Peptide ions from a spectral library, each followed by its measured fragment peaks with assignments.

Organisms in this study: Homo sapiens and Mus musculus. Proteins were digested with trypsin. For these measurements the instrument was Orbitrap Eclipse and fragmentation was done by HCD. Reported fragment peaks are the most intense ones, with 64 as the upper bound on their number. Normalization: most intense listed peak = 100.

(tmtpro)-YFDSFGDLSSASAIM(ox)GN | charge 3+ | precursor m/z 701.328
120.0807 100 F immonium
141.0658 5 internal SA-H2O
157.0608 4
159.0764 7 internal SA
173.0557 23 y2-NH3
177.0692 6 internal M(ox)G-CO
180.1020 18
181.4720 4
181.4787 17
183.1129 4 internal LS-H2O
190.0823 13 y2
201.1234 11 internal LS
205.0642 21 internal M(ox)G
205.0972 5 internal FG
207.1129 10 internal SF-CO
212.1031 6
228.0616 8
228.0980 14 internal SSA-H2O
233.1804 5
235.1078 5 internal SF
246.1086 5 internal SSA
254.1500 6 internal SAI-H2O
261.1267 10 internal IM(ox)
272.1606 10 internal SAI
273.1195 20 y3-CH4SO
297.1196 4
299.1352 9
305.2147 9 cleaved tag
315.1303 5
317.1459 5 internal SASA
319.1074 7 y3-H2O
320.0914 8 y3-NH3
320.1243 15 internal FGD
332.1243 5
332.1642 6 internal AIM(ox)
337.1180 31 y3
368.1569 9
386.1675 9
386.2037 6 y4-CH4SO
404.1779 5
407.1565 5 internal DSFG
412.2192 4
419.1963 4 internal SAIM(ox)
440.2832 14 a1
450.2022 4 y4
451.3206 4
459.7381 11
468.2781 67 b1
473.7354 5
499.2517 4
587.3517 7 a2
604.3630 5
615.3464 32 b2
730.3733 95 b3
789.4102 9 a4
799.3947 54 b4-H2O
817.4052 86 b4
936.4779 9 a5
946.4622 6 b5-H2O
964.4727 12 b5
1021.4944 10 b6
1118.5107 5 b7-H2O
1136.5211 79 b7
1249.6055 4 b8
P(correct): 99%

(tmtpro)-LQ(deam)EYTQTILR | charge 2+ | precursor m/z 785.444
120.0807 8
136.0756 19 Y immonium
156.1131 5
158.0923 7 y1-NH3
175.1189 50 y1
181.4725 15
181.4794 29
212.1030 13
213.0870 18
215.1392 6
230.1135 13
230.1703 9
232.1773 4
233.1803 8
259.0925 8
271.1767 11 y2-NH3
288.2031 13 y2
305.2147 18 cleaved tag
313.1511 8 internal TQT-H2O
323.2256 4
331.1615 5 internal TQT
390.3041 9 a1
401.2874 6 y3
418.2988 17 b1
451.3205 12
476.2139 4
502.3357 5 y4
547.3416 11 b2
622.3899 5
676.3842 24 b3
731.4412 5 y6
838.4634 15
839.4475 15 b4
894.5052 13 y7
895.5079 19
937.5347 5
940.4969 8 b5
979.5215 20
1023.5483 10 y8
1024.5507 21
1066.5745 10
1069.5566 5
1135.5825 5
1151.5731 7
1152.5912 14 y9
1170.6024 5
1266.6761 9
1320.6930 5
1323.7013 4
1338.7098 7
1348.7010 6
1365.7228 9
1366.7216 14
1391.7328 8
1392.7229 33
1395.7312 18
1408.7455 9
1409.7487 92
1410.7482 100
1412.7582 40
1413.7571 41
1415.7639 11
1438.7469 6
1439.7465 6
P(correct): 99%